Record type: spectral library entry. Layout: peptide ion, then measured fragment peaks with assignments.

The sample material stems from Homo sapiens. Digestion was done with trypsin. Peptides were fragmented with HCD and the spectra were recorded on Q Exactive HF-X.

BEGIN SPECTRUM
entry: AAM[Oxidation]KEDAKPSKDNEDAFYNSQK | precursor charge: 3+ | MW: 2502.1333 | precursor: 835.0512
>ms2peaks
212.139,178
220.393,198
226.119,76
240.134,76
257.158,96 (y2-H2O)
258.142,162 (y2-NH3)
271.814,74
275.171,98 (y2)
276.136,164 (M[Oxidation]K internal)
290.115,205 (b3)
313.185,149 (KPS internal)
362.201,226 (y3)
476.242,200 (y4)
483.256,105 (b5-CH4SO)
524.259,87
547.251,102 (b5)
555.297,113
572.300,80
587.806,73
598.286,120
627.598,74
639.308,206 (y5)
644.810,94 (b12^2)
662.277,232 (b6)
669.315,123 (b7-CH4SO)
733.321,174 (b7)
738.678,88 (y19^3)
766.355,195 (b14^2)
767.016,97
786.365,184 (y6)
787.383,73
787.686,202 (y20^3)
790.357,75
797.404,131 (b8-CH4SO)
805.377,80
808.040,340
811.698,84
812.359,83
813.714,999 (parent-CH4SO^3)
817.400,81
821.870,522 (y14^2)
823.856,75 (b15^2)
829.043,219 (parent-H2O^3)
857.398,220 (y7)
859.375,76 (b16^2)
861.420,148 (b8)
886.402,141
921.424,189 (y16^2)
972.427,263 (y8)
978.937,202 (y17^2)
1035.438,79
1038.120,83
1043.468,314 (y18^2)
1043.957,281
1101.487,132 (y9)
1107.502,248 (y19^2)
1215.511,177 (y10)
1330.521,159 (y11)
1331.544,110
1642.707,97 (y14)
1870.769,235
1871.357,305
1872.208,131
2032.602,88
END SPECTRUM
Est. probability: 99%

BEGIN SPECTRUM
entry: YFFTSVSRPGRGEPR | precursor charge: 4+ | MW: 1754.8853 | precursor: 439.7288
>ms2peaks
121.084,57
127.050,50
129.102,133
130.065,29
130.086,34
136.076,999 (Y immonium)
143.081,105
143.118,76
145.060,46
147.113,70
159.091,35
171.112,48
173.129,90
175.071,30
175.119,185 (y1)
176.106,45
185.127,34
191.084,60
197.127,51
201.123,33
207.112,47
214.081,46
219.079,42
221.127,54
267.148,75
272.171,329 (y2)
279.167,31
283.144,277 (a2)
288.201,39
306.159,40
311.137,44 (b2)
399.884,33 (y11^3)
419.240,30
422.721,34
430.226,52
430.736,55
433.569,118 (y12^3)
434.232,36
458.239,47 (y4)
471.301,31
476.583,34
482.591,608 (y13^3)
493.758,35
531.614,274 (y14^3)
533.286,121
557.337,55
572.315,35
572.815,39
573.805,55
574.309,60
587.804,131
590.815,85 (y11-NH3^2)
591.306,48
599.324,65 (y11^2)
619.302,43
641.335,100
644.371,29
646.361,36
647.345,34
649.848,85
661.341,54
661.830,53
733.393,46
860.459,30
END SPECTRUM
Est. probability: 99%

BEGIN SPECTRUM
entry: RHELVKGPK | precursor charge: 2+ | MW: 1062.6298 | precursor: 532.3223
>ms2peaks
74.834,82
81.163,77
84.082,533 (K-NH3 immonium)
86.097,472 (L/I immonium)
88.058,77
89.245,76
101.108,84 (K immonium)
110.072,325 (H immonium)
112.087,204 (R-NH3 immonium)
116.071,105
127.087,119 (GP-CO internal)
129.102,999 (y1-H2O)
130.086,90 (y1-NH3)
140.503,81
147.113,436 (y1)
155.081,250 (GP internal)
157.109,203
173.090,98
175.119,397
175.488,89
198.097,92
204.132,126
222.036,147
225.420,82
225.515,89
226.155,148 (y2-H2O)
237.132,104
239.094,162
244.165,596 (y2)
255.139,97
258.144,83
276.153,74 (b2-H2O)
288.191,130
301.186,745 (y3)
319.194,107
352.314,83
401.735,83 (b7-H2O^2)
419.254,89
423.206,74 (b3)
424.707,99
429.280,107 (y4)
459.264,128 (b8^2)
468.292,730
483.236,73
500.748,161
506.943,83
514.270,72
515.255,88
523.322,535
524.312,89
536.298,79 (b4)
625.750,77
626.191,80
626.394,75
635.361,236 (b5)
641.432,83 (y6)
652.390,91
763.456,586 (b6)
791.816,78
792.121,94
792.716,83
820.471,189 (b7)
1035.277,95
1037.111,73
END SPECTRUM
Est. probability: 99%